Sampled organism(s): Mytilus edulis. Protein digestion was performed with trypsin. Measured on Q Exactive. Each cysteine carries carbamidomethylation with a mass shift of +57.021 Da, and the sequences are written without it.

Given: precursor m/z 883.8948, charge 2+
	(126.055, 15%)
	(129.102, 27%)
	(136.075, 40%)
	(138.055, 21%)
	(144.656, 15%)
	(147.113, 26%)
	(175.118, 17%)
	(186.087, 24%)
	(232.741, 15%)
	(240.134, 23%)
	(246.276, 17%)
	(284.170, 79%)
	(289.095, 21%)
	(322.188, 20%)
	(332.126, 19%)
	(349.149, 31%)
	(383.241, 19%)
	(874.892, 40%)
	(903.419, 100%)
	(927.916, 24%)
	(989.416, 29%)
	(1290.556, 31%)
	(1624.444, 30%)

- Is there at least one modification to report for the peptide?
  No, nothing to report.

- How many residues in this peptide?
  The peptide is 14 residues long.

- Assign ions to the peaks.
  147.113	y1 +K
284.170	y2 +H
383.241	y3 +V
903.419	y7
1290.556	y10 +CQV
186.087	b2 +QG
349.149	b3 +Y
129.102	y1-H2O
332.126	b3-NH3
874.892	precursor-H2O²⁺
289.095	internal-QC
136.075	imm Y

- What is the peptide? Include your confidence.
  {"QGYQCQVCTCVVHK": "secure, 99%"}